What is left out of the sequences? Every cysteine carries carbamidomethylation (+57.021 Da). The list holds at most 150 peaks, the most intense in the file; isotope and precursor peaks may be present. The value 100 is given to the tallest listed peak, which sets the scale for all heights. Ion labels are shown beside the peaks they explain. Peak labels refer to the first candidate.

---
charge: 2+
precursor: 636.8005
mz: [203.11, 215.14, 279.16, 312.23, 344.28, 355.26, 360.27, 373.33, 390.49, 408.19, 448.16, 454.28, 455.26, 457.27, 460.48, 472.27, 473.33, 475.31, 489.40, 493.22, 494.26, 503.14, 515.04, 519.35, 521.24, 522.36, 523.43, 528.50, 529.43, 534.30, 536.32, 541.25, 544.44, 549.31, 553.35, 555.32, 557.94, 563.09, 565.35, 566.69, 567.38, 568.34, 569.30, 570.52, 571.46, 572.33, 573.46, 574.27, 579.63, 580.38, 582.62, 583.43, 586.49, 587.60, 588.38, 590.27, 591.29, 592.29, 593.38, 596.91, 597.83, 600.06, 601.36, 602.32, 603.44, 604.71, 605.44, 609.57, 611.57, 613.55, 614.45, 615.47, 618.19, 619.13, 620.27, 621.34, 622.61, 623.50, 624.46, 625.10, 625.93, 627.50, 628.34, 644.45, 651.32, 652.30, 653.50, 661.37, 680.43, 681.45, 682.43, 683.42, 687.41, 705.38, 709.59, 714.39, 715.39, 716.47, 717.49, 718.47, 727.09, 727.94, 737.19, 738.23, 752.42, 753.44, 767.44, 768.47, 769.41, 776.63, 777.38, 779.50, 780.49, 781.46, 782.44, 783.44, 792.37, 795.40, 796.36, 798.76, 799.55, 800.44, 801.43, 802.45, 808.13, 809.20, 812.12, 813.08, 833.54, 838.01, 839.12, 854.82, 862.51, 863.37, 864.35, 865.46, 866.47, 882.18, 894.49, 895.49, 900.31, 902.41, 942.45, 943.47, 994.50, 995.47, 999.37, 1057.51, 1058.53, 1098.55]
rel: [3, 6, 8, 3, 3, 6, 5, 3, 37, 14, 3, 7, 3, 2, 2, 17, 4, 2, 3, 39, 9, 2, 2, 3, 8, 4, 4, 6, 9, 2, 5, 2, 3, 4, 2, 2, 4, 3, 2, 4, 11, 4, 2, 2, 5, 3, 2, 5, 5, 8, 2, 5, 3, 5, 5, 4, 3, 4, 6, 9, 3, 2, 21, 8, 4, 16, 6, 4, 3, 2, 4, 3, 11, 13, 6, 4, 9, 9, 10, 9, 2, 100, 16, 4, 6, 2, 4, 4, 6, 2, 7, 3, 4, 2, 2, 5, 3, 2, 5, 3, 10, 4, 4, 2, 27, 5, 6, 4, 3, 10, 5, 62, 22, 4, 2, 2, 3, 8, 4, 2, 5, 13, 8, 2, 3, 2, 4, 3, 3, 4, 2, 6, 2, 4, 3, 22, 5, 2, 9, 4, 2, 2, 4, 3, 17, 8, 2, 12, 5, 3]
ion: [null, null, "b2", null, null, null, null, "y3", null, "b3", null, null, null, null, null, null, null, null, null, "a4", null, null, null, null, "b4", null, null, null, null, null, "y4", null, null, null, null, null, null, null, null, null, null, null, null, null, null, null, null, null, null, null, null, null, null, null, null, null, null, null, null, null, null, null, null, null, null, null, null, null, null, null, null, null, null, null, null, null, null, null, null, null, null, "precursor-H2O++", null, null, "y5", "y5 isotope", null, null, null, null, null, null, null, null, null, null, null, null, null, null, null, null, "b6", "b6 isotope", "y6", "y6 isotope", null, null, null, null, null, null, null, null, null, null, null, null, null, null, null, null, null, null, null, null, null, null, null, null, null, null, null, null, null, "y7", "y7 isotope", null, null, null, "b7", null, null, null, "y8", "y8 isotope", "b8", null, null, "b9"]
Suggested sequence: MM(ox)EITDYVVR
Estimated confidence: 65%
Alternatives: M(ox)MEITDYVVR, probability 30%
The peaks do not settle the modification site.

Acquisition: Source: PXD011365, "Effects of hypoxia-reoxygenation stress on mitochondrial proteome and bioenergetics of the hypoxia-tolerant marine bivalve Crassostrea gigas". Sampled organism(s): Magallana gigas. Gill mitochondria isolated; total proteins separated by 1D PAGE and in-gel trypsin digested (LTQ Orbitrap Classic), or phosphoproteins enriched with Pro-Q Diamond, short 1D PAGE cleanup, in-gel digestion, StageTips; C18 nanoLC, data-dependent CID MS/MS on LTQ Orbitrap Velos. Experimental condition: material: gill mitochondria; extract: phosphoprotein-enriched mitochondrial proteins. Proteolytic enzyme: trypsin. Low-resolution MS/MS; allow 0.5 m/z on fragment masses.